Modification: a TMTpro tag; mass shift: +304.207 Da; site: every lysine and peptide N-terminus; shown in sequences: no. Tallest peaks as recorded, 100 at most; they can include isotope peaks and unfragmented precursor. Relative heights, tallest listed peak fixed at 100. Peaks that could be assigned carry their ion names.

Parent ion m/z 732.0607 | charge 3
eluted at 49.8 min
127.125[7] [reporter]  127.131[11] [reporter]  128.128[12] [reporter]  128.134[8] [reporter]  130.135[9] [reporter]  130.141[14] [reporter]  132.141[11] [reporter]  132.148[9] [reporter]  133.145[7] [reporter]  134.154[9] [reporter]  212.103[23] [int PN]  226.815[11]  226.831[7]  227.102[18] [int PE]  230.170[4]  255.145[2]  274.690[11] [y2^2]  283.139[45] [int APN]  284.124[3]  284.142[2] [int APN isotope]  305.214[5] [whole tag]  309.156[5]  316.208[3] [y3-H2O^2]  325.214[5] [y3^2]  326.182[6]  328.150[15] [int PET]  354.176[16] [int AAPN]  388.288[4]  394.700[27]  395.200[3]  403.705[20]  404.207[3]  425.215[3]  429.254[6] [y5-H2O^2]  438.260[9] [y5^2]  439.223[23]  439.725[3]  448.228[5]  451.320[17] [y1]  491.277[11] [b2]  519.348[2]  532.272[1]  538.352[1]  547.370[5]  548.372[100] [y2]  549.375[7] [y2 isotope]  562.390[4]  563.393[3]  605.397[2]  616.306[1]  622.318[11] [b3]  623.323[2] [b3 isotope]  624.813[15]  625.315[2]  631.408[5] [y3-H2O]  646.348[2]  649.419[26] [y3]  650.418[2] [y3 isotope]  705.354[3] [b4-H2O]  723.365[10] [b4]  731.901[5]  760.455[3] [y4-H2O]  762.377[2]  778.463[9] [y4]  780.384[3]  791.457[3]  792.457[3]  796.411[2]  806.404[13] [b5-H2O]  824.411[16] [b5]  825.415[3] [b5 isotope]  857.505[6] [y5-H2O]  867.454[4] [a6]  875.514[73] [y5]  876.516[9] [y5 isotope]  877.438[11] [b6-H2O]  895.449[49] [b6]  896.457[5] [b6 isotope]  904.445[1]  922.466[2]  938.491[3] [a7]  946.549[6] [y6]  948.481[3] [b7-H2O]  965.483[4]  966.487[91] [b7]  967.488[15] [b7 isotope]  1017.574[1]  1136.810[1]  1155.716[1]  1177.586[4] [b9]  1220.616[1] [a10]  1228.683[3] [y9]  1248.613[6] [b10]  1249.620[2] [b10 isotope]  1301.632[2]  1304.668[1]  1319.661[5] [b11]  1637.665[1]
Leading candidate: GEMTTAAPNAAPETPK (99%)
Modified residues: only the fixed ones
Mass error: +0.3 ppm
Bonds covered: 13 of 15
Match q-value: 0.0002
Species: Bdellovibrio bacteriovorus
Precursor neutral mass: 2193.160 Da
Stretches of unproven order: G1-E2, P8-N9

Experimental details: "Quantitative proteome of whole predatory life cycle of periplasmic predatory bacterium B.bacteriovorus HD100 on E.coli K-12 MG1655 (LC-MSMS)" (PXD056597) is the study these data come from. The sample originates from Bdellovibrio bacteriovorus HD100. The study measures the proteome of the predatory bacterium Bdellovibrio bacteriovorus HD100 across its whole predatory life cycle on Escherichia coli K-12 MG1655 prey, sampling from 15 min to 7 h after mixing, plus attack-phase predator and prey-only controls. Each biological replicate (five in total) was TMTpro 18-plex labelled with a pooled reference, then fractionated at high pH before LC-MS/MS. Enzyme: trypsin. Data were collected on Orbitrap Fusion Lumos.